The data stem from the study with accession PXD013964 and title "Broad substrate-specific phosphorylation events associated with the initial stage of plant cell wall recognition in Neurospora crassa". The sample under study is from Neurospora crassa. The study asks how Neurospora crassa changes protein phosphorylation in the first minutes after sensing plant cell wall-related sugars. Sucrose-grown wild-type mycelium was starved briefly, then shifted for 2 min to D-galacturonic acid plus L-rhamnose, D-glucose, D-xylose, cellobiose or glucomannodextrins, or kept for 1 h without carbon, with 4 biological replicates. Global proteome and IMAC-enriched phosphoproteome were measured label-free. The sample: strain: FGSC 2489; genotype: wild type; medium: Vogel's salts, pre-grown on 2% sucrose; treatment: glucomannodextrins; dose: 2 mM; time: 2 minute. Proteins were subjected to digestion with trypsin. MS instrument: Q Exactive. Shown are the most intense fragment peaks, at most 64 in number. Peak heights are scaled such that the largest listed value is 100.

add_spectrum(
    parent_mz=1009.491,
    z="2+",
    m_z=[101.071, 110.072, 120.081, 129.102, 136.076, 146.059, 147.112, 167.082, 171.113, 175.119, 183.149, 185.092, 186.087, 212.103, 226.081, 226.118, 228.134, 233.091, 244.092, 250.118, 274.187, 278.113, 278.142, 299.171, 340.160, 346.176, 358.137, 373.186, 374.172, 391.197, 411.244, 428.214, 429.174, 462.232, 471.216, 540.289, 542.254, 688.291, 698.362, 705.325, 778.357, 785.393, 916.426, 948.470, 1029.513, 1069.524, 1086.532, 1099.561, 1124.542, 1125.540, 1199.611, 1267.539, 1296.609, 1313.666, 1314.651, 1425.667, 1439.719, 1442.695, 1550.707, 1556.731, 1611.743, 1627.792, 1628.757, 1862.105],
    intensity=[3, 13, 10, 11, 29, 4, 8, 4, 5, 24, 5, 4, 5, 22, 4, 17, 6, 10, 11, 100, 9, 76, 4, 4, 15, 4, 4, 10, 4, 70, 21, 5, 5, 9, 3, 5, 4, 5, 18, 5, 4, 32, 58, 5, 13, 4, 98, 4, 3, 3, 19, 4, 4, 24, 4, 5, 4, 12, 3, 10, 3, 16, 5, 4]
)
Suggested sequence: NYIANENIGIMSSAEHVR (high, 99%)
Modified residues: none
Elemental formula: C85H136N26O29S
Calculated monoisotopic mass: 2016.9687 Da
Matched intensity: 81%
Cleavages seen: 15 of 17
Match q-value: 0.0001
From protein: NIMA-interacting protein TinC (NCU03125, Q7SFX0)
Position in protein: 173-190
Neutral mass: 2016.967 Da
Order taken from the database: N1-Y2, S13-A14
Peak labels:
175.119	y1+
274.187	y2+
411.244	y3+
540.289	y4+
698.362	y6+
785.393	y7+
916.426	y8+
1029.513	y9+
1086.532	y10+
1199.611	y11+
1313.666	y12+
1442.695	y13+
1556.731	y14+
1627.792	y15+
278.113	b2+
391.197	b3+
462.232	b4+
705.325	b6+
1069.524	y10-NH3+
1425.667	y13-NH3+
373.186	b3-H2O+
374.172	b3-NH3+
688.291	b6-NH3+
250.118	a2+
171.113	internal IG
186.087	internal AN
226.081	internal NE-H2O
228.134	internal NI
244.092	internal NE
299.171	internal IAN
358.137	internal NEN
428.214	internal IANE
429.174	internal ANEN
471.216	internal NENI
110.072	immonium H
136.076	immonium Y